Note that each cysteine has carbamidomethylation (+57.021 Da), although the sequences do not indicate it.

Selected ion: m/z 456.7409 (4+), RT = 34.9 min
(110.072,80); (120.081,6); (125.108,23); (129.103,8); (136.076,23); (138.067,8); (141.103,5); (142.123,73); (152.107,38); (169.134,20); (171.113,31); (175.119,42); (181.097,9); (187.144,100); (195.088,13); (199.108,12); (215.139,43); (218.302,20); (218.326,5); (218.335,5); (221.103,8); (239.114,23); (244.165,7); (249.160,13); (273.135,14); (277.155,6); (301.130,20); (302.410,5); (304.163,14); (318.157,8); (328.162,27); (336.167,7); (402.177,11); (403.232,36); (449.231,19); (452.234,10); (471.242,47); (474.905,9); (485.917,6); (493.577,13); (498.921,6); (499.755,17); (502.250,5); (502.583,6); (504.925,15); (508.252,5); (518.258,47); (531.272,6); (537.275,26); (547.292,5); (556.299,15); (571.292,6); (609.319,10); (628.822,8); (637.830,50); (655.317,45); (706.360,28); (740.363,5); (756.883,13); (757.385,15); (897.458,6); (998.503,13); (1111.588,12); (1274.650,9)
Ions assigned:
y1	175.119
y2	304.163
y3	403.232
y4	518.258
y5	655.317
y5(2+)	328.162
y6	897.458
y6(2+)	449.231
y7	998.503
y7(2+)	499.755
y8	1111.588
y8(2+)	556.299
y9	1274.650
y9(2+)	637.830
y10(2+)	706.360
y10(3+)	471.242
y11(2+)	756.883
y11(3+)	504.925
y12(3+)	537.275
b2	215.139
y8-18(2+)	547.292
y9-18(2+)	628.822
a2	187.144
prec-18(4+)	452.234
internal-TP-28	171.113
internal-TP-18	181.097
internal-TP	199.108
internal-TH-18	221.103
internal-TH	239.114
internal-YL-28	249.160
internal-HY-28	273.135
internal-YL	277.155
internal-HY	301.130
internal-PTH-18	318.157
internal-PTH	336.167
internal-THY	402.177
immonium H	110.072
immonium Y	136.076
y11(2+)+i	757.385
Shortlist:
1) LTPTHYLTK[+114.0429]HDVER | confident, 99%
Formula: C80H126N24O25 | Precursor error: +1.0 ppm | Matched intensity: 75% | Cleavages seen: 12 of 13 | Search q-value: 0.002 | Protein: Dolichyl-diphosphooligosaccharide--protein glycosyltransferase subunit 2 (RPN2, P04844) | Position in protein: 23-36 | Precursor neutral mass: 1822.934 Da | Cleavage: one end was not made by the enzyme

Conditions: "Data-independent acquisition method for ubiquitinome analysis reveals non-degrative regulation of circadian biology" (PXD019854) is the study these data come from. Organism: Homo sapiens. The sample: strain: U2OS; material: cells; treatment: MG132 (proteasome inhibitor); dose: 10 µM; time: 4 h; medium: DMEM with 10% fetal bovine serum; extract: diGly (K-ε-GG) antibody enrichment; fraction: pool P2. The digest was prepared with trypsin. Spectra were recorded on Q Exactive using HCD fragmentation.